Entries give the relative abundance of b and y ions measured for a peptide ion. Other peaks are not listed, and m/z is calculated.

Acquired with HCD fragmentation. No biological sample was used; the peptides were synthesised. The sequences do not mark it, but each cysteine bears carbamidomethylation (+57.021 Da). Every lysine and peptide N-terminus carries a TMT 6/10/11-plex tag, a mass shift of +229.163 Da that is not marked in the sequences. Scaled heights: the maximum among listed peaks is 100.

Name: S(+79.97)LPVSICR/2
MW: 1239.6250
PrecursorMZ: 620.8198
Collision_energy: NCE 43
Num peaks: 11
175.12 100 y1
335.15 22 y2
366.20 5 y6++
397.17 36 b1
448.23 16 y3
510.25 10 b2
535.27 25 y4
634.33 14 y5
706.37 5 b4
731.39 82 y6
844.47 22 y7

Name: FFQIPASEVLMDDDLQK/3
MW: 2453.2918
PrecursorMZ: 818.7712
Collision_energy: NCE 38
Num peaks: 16
376.28 39 y1
377.24 8 b1
504.33 30 y2
524.31 8 b2
617.42 20 y3
652.37 57 b3
732.45 12 y4
765.45 100 b4
847.47 12 y5
933.54 7 b6
962.50 19 y6
1020.57 4 b7
1093.54 11 y7
1149.61 17 b8
1206.62 6 y8
1248.68 8 b9

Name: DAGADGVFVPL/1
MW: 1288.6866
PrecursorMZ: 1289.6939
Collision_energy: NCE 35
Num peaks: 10
229.15 7 y2
345.20 28 b1
416.23 14 b2
473.26 16 b3
544.29 17 b4
659.32 88 b5
716.34 89 b6
815.41 100 b7
962.48 70 b8
1061.55 10 b9

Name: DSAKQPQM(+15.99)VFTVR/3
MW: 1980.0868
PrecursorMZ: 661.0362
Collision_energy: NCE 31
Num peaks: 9
175.12 57 y1
345.20 29 b1
430.77 14 b4++
494.80 100 b5++
607.35 43 b7++
680.87 14 b8++
730.40 14 b9++
818.96 14 y12++
993.52 14 y8